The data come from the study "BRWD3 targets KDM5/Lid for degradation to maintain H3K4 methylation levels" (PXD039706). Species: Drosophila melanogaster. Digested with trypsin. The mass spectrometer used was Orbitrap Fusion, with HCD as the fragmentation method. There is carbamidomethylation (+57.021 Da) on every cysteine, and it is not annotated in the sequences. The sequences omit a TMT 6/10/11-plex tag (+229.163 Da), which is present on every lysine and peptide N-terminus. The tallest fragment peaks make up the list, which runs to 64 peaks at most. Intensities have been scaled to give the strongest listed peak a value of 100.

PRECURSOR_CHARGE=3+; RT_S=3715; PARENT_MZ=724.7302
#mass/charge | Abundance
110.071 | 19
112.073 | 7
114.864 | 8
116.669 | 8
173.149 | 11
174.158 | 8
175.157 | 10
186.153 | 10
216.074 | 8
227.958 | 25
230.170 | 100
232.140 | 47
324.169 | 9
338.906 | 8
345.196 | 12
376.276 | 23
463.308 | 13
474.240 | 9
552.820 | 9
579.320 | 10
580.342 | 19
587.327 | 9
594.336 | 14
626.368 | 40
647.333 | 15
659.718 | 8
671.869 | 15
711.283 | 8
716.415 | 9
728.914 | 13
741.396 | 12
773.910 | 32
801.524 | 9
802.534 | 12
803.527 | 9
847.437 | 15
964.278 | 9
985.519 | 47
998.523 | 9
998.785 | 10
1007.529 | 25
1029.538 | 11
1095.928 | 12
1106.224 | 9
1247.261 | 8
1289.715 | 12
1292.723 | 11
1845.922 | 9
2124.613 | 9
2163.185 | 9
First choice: DELENKPFDYSK [99%]
Mods: only the fixed ones
Precursor mass error: -1.4 ppm
Bonds covered: 9 of 11
Protein match: MICOS complex subunit Mic60 (Mitofilin, P91928)
Measured neutral mass: 2171.169 Da
Residues the ladder does not order: N5-K6, P7-F8
Marked peaks: 230.170 [intact tag], 345.196 [b1+], 376.276 [y1+], 463.308 [y2+], 474.240 [b2+], 587.327 [b3+], 594.336 [b6++], 626.368 [y3+], 728.914 [y8++], 741.396 [y4+], 773.910 [b9++], 985.519 [y6+]